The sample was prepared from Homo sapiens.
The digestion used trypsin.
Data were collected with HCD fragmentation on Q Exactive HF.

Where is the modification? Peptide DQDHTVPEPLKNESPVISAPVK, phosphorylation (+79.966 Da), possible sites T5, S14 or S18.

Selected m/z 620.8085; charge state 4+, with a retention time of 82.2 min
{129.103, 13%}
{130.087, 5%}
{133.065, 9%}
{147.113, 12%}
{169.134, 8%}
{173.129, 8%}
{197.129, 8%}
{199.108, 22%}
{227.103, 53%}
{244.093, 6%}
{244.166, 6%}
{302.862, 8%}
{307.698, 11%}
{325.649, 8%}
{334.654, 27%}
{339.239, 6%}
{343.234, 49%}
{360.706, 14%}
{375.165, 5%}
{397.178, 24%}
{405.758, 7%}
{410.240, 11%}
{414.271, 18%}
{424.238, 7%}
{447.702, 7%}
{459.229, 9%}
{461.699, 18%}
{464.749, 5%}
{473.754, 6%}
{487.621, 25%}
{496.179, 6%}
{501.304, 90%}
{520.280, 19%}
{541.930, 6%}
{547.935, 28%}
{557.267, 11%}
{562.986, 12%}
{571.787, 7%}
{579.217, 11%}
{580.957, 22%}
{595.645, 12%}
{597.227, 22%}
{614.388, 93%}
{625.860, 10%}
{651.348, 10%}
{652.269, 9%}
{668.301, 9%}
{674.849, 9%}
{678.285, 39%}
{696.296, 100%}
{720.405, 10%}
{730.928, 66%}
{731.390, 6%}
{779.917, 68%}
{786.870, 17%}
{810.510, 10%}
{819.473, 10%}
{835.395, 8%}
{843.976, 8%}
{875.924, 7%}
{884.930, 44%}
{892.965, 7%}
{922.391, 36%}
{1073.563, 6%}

The modification resides on S14; written in full, DQDHTVPEPLKNES[Phospho]PVISAPVK. Agreement with y6 2+ at 307.698, y5 at 501.304 and y6 at 614.388 is found for S14 but not for S18. On the basis of b6 at 696.296, y14 2+ at 779.917 and b8 at 922.391, the site that fits is S14, not T5.

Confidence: 0.99
Identified fragments:
b6: 696.296
y6: 614.388
y5: 501.304
y14 2+: 779.917
y14-H3PO4 2+: 730.928
PE internal: 227.103
y3: 343.234
b16-H3PO4 2+: 884.930
b6-H2O: 678.285
b8: 922.391
b7 2+: 397.178
PE-CO internal: 199.108
b5: 597.227
y14 3+: 520.280
y4: 414.271
b8 2+: 461.699
b14-H3PO4 2+: 786.870
y1-H2O: 129.103
y16 3+: 595.645
y1: 147.113
y6 2+: 307.698
b5-H2O: 579.217
y12-H3PO4 2+: 625.860
y8: 810.510
a6: 668.301
y12 2+: 674.849
b15-H3PO4 2+: 835.395
VP-CO internal: 169.134
y16-H3PO4 2+: 843.976
VP internal: 197.129
y8 2+: 405.758
y16 2+: 892.965
y13 2+: 731.390
PLK internal: 339.239
b2: 244.093
b4: 496.179
y1-NH3: 130.087